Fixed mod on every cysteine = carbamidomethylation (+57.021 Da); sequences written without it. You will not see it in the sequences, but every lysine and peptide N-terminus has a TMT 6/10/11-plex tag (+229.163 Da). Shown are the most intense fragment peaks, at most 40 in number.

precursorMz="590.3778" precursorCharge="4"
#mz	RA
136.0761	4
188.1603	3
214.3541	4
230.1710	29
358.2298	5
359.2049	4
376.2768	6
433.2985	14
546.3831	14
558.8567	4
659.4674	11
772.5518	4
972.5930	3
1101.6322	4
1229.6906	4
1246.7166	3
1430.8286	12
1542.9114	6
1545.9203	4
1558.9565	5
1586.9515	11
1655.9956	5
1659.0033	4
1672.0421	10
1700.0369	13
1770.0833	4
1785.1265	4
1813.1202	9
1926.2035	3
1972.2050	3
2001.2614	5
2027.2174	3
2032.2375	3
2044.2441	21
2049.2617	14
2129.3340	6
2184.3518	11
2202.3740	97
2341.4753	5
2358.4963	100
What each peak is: 376.2768: y1; 433.2985: y2; 546.3831: y3; 659.4674: y4; 772.5518: y5; 2001.2614: y11; 358.2298: b1; 972.5930: b4; 1101.6322: b5; 1229.6906: b6; 1586.9515: b7; 1700.0369: b8; 1813.1202: b9; 1926.2035: b10; 1558.9565: a7; 1672.0421: a8; 1785.1265: a9; 2358.4963: parent; 230.1710: intact tag
ID: QQKEEQKIILGK
Estimated probability: 99%
Bond coverage: 9 of 11
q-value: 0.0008
Source protein: Arginine and glutamate-rich protein 1 (ARGLU1, Q9NWB6)
Measured neutral mass: 2357.482 Da
Order not fixed by the main ion series: Q2-E4

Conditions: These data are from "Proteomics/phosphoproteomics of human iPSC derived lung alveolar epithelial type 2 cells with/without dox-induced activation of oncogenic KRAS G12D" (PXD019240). Sample: Homo sapiens. Sample details: strain: iPSC line with NKX2-1 GFP and SFTPC tdTomato reporters; material: iPSC-derived alveolar epithelial type 2 cells; genotype: doxycycline-inducible KRAS G12D in AAVS1; extract: whole proteome; tmt mix: doxycycline vs vehicle. Proteolytic enzyme: trypsin. Mass spectrometer: Q Exactive HF-X. Fragment peaks have been charge-reduced to 1+ wherever their charge could be determined.